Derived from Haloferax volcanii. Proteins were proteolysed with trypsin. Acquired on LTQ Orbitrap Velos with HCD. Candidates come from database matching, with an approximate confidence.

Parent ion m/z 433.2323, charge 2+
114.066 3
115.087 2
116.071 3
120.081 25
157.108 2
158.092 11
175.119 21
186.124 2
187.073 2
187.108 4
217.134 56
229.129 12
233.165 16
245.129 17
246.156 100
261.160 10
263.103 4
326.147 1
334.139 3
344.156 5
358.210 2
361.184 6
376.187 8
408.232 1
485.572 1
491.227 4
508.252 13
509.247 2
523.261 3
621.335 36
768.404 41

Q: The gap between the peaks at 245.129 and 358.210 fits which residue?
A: The separation is 113.081, consistent with leucine or isoleucine (L/I) at residue mass 113.084.

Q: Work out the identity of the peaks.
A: 175.12 y(1) +R, 246.16 y(2) +A, 361.18 y(3) +D, 508.25 y(4) +F, 621.34 y(5) +L, 768.40 y(6) +F, 245.13 b(2) +PF, 358.21 b(3) +L, 157.11 y(1)-H2O, 158.09 y(1)-NH3, 229.13 y(2)-NH3, 344.16 y(3)-NH3, 491.23 y(4)-NH3, 217.13 a(2), 187.07 internal DA, 233.17 internal FL-CO, 261.16 internal FL, 263.10 internal FD, 334.14 internal FDA, 376.19 internal LFD, 120.08 imm F

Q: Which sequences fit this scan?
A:
  PFLFDAR	99%

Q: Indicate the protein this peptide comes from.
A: NUDIX domain-containing protein (JK351_12485, A0A8T5C3S2), residues 86 to 92.

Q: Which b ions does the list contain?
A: b2 and b3.

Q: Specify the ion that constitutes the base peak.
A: m/z 246.156 is y(2): the last 2 residues (AR), charge 1+.

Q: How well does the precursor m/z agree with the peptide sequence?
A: Using the theoretical m/z of 433.2320, one obtains an error of +0.8 ppm.